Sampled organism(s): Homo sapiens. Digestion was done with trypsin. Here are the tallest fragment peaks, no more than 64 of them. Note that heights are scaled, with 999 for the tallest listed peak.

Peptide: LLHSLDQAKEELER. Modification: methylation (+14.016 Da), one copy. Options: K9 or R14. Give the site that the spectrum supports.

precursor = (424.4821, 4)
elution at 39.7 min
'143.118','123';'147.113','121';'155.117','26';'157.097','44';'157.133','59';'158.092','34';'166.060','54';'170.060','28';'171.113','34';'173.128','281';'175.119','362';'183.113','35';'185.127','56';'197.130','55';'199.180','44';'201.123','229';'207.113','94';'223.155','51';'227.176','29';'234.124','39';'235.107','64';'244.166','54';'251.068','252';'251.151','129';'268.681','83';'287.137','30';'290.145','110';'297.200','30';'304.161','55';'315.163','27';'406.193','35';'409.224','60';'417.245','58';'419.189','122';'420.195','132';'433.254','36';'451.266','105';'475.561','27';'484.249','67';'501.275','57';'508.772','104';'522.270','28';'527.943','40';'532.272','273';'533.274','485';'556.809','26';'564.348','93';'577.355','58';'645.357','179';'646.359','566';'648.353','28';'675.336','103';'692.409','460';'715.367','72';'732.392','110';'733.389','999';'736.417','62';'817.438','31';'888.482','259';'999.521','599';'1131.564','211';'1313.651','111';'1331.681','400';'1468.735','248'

It is K9, and not R14, that fits y1 at 175.119, y3 at 417.245 and y5 at 675.336. The modification lies on K9, hence LLHSLDQAK[+14.0157]EELER.

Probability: 90%
Fragment annotation: y8-NH3 at 999.52; y11 at 1331.68; y1 at 175.12; y7 at 888.48; y12 at 1468.74; y9 at 1131.56; b4 at 451.27; y8++ at 508.77; y5 at 675.34; b5 at 564.35; y6++ at 409.22; y3 at 417.25; y2 at 304.16; a2 at 199.18; y13+++ at 527.94; b4-H2O at 433.25; y1-NH3 at 158.09; y6 at 817.44; y2-NH3 at 287.14; b2 at 227.18